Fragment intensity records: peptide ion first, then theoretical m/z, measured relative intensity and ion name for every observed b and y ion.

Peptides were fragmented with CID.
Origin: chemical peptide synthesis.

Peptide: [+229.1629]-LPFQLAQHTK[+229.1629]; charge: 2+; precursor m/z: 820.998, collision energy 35
343.254	47	b1
376.276	12	y1
440.307	1	b2
477.323	21	y2
527.814	1	y7 2+
587.375	5	b3
601.348	2	y8 2+
614.382	28	y3
633.364	2	b9 2+
649.875	79	y9 2+
715.434	16	b4
742.441	24	y4
813.478	19	y5
828.518	7	b5
899.555	13	b6
926.562	16	y6
1027.614	16	b7
1054.621	4	y7
1164.673	11	b8
1201.689	3	y8
1265.720	7	b9
1298.742	100	y9

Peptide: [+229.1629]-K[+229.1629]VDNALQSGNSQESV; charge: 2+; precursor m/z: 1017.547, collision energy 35
549.251	1	y5
587.428	12	b1
614.377	11	b7 2+
657.893	5	b8 2+
663.294	1	y6
686.497	10	b2
720.316	4	y7
743.425	26	b10 2+
786.941	24	b11 2+
801.523	72	b3
807.348	9	y8
850.970	27	b12 2+
915.566	100	b4
935.406	9	y9
959.008	54	b14 2+
986.604	19	b5
1048.491	2	y10
1099.688	34	b6
1119.528	1	y11
1227.746	43	b7
1233.571	9	y12
1314.778	11	b8
1371.800	5	b9
1447.666	1	y14
1485.843	6	b10
1572.875	4	b11
1700.933	1	b12

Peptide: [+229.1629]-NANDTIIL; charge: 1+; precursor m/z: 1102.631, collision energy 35
344.213	3	b1
415.250	4	b2
529.293	6	b3
644.320	49	b4
745.368	34	b5
858.452	85	b6
971.536	100	b7

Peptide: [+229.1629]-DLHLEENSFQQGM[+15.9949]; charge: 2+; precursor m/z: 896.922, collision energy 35
345.197	10	b1
351.133	5	y3
458.281	5	b2
479.192	7	y4
483.758	2	b6 2+
540.780	5	b7 2+
584.296	7	b8 2+
595.340	18	b3
626.260	6	y5
657.830	5	b9 2+
708.424	27	b4
713.292	15	y6
721.859	56	b10 2+
785.889	100	b11 2+
814.399	72	b12 2+
827.335	7	y7
837.467	32	b5
956.378	5	y8
966.509	28	b6
1080.552	23	b7
1085.420	6	y9
1167.584	14	b8
1198.505	7	y10
1314.653	30	b9
1335.563	4	y11
1442.711	35	b10
1448.647	8	y12
1570.770	2	b11

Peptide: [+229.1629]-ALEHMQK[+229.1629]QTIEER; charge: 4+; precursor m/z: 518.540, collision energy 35
175.119	5	y1
301.207	2	b1
304.162	31	y2
340.700	46	b4 2+
406.220	9	b5 2+
414.291	6	b2
433.204	29	y3
464.589	2	y9 3+
470.250	13	b6 2+
475.608	20	b8 3+
509.290	10	b9 3+
510.275	16	y10 3+
543.334	24	b3
546.288	5	y4
546.985	8	b10 3+
566.830	25	y7 2+
589.999	100	b11 3+
630.859	21	y8 2+
633.013	27	b12 3+
647.336	8	y5
648.879	4	b7 2+
680.393	18	b4
696.379	44	y9 2+
775.394	6	y6
811.433	1	b5

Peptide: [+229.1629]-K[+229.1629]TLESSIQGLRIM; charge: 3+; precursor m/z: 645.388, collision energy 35
263.142	4	y2
294.218	12	b1 2+
344.742	25	b2 2+
359.207	2	y6 2+
401.284	31	b3 2+
415.749	2	y7 2+
419.243	10	y3
459.265	4	y8 2+
465.805	69	b4 2+
509.321	33	b5 2+
532.328	13	y4
552.837	100	b6 2+
567.303	4	y10 2+
587.428	21	b1
589.349	42	y5
609.379	60	b7 2+
623.845	67	y11 2+
673.408	81	b8 2+
674.369	4	y12 2+
688.476	4	b2
701.919	77	b9 2+
717.408	52	y6
758.461	37	b10 2+
801.560	2	b3
830.492	23	y7
836.512	10	b11 2+
893.054	6	b12 2+
917.524	17	y8
930.602	8	b4
1004.556	62	y9
1017.634	4	b5
1104.667	4	b6
1133.598	23	y10
1217.751	6	b7
1246.682	12	y11
1347.730	8	y12

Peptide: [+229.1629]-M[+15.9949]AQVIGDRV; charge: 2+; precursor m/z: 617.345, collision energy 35
274.187	39	y2
377.206	7	b1
429.246	4	y8 2+
446.236	4	y4
558.805	100	b8 2+
559.320	100	y5
576.301	18	b3
675.370	11	b4
788.454	14	b5
857.484	14	y8
960.502	46	b7

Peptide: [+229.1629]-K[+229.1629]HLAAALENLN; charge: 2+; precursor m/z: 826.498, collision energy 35
490.326	15	b5 2+
525.845	27	b6 2+
582.387	16	b7 2+
587.428	7	b1
646.908	41	b8 2+
673.352	1	y6
703.930	100	b9 2+
724.487	6	b2
744.389	2	y7
760.472	59	b10 2+
837.571	5	b3
908.608	8	b4
979.645	7	b5
1050.682	7	b6
1065.569	3	y10
1163.766	5	b7
1292.809	3	b8
1406.852	1	b9

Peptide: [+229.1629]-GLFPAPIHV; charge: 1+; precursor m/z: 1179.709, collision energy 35
400.276	28	b2
465.282	25	y4
536.319	3	y5
547.344	87	b3
633.372	67	y6
644.397	15	b4
715.434	100	b5
780.440	20	y7
812.487	9	b6
893.524	5	y8
925.571	57	b7
1062.630	32	b8

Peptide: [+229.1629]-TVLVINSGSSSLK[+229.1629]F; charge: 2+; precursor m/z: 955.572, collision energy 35
331.218	15	b1
430.286	34	b2
523.344	19	y2
543.370	61	b3
636.428	7	y3
642.439	77	b4
684.390	2	y11 2+
723.460	9	y4
755.523	36	b5
790.466	12	y13 2+
810.492	14	y5
869.566	25	b6
873.032	100	b13 2+
897.524	11	y6
1013.619	4	b8
1041.578	30	y8
1100.651	6	b9
1155.621	54	y9
1187.683	4	b10
1268.705	58	y10
1274.715	3	b11
1367.773	24	y11
1387.799	4	b12
1480.857	16	y12
1579.926	7	y13

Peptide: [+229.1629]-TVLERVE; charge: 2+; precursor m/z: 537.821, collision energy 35
247.129	3	y2
331.218	9	b1
403.230	24	y3
414.761	100	b5 2+
430.286	19	b2
464.295	25	b6 2+
543.370	19	b3
645.357	10	y5
672.413	33	b4
744.425	14	y6
828.514	3	b5

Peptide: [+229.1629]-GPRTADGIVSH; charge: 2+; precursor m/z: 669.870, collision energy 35
243.109	21	y2
287.192	2	b1
314.158	2	y6 2+
342.177	9	y3
400.201	2	y8 2+
414.232	28	b6 2+
442.743	8	b7 2+
455.261	1	y4
478.251	2	y9 2+
499.285	14	b8 2+
512.283	68	y5
526.778	3	y10 2+
540.346	12	b3
548.819	39	b9 2+
592.335	75	b10 2+
627.310	10	y6
641.393	11	b4
698.347	2	y7
712.430	5	b5
799.394	1	y8
827.457	100	b6
884.479	3	b7
997.563	18	b8
1052.548	4	y10
1096.631	40	b9
1183.663	37	b10

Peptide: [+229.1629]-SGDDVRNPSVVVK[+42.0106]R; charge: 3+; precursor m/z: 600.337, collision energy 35
175.119	6	y1
317.202	6	b1
345.224	5	y2
374.224	5	b2
413.761	6	y7 2+
430.227	16	b6 2+
444.293	10	y3
470.782	5	y8 2+
487.249	18	b7 2+
489.251	99	b3
535.775	2	b8 2+
543.361	19	y4
548.833	9	y9 2+
579.291	8	b9 2+
604.278	100	b4
628.825	8	b10 2+
642.430	10	y5
655.881	47	y11 2+
678.359	17	b11 2+
703.346	6	b5
727.894	17	b12 2+
729.462	11	y6
741.905	3	y13 2+
812.946	24	b13 2+
826.515	91	y7
940.557	62	y8

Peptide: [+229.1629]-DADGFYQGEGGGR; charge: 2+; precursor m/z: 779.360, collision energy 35
345.197	16	b1
346.183	17	y4
416.234	6	b2
475.226	2	y5
531.261	84	b3
532.247	19	y6
588.283	6	b4
660.306	4	y7
735.351	15	b5
823.369	8	y8
898.414	12	b6
970.438	4	y9
1026.473	12	b7
1027.459	100	y10
1083.495	4	b8
1142.486	6	y11
1212.537	16	b9
1213.523	22	y12
1269.558	2	b10
1383.601	3	b12